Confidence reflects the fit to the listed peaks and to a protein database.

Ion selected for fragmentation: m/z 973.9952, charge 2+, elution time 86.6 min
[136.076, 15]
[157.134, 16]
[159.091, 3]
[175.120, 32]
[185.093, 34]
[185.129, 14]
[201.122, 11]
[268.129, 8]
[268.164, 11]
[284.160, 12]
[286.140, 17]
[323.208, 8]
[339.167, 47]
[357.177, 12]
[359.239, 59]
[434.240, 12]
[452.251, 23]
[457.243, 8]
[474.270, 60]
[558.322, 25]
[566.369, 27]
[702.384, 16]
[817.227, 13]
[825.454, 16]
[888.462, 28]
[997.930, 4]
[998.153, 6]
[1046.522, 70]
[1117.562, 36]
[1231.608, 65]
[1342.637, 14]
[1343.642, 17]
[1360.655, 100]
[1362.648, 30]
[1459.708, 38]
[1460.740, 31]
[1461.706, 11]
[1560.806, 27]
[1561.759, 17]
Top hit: IATTTVENAASWIDDALR
Conf.: 0.99
Competing matches: none close
Modifications: none
Formula: C84H135N23O30
Error: +0.7 ppm
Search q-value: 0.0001
Order taken from the database: I1-A2, A10-S11, I13-D14, A16-L17
Interpreted peaks: 157.134 [a2], 159.091 [Imm-W], 175.120 [y1], 185.129 [b2], 201.122 [int(TV)], 268.164 [b3-H2O], 359.239 [y3], 457.243 [y4-NH3], 474.270 [y4], 702.384 [y6], 888.462 [y7], 1046.522 [y9], 1117.562 [y10], 1231.608 [y11], 1342.637 [y12-H2O], 1343.642 [y12-NH3], 1360.655 [y12], 1459.708 [y13]

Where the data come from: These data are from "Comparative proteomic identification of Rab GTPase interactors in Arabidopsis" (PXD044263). The sample analysed here came from Arabidopsis thaliana. The sample: strain: Col-0; material: roots; treatment: naphthyl acetic acid; dose: 5 µM; time: 3 days after treatment (17 days growth); medium: 0.3x Murashige and Skoog, 1% sucrose, liquid; extract: anti-GFP co-immunoprecipitation of crosslinked microsomes. Proteolysis: trypsin. The instrument in this experiment was Q Exactive.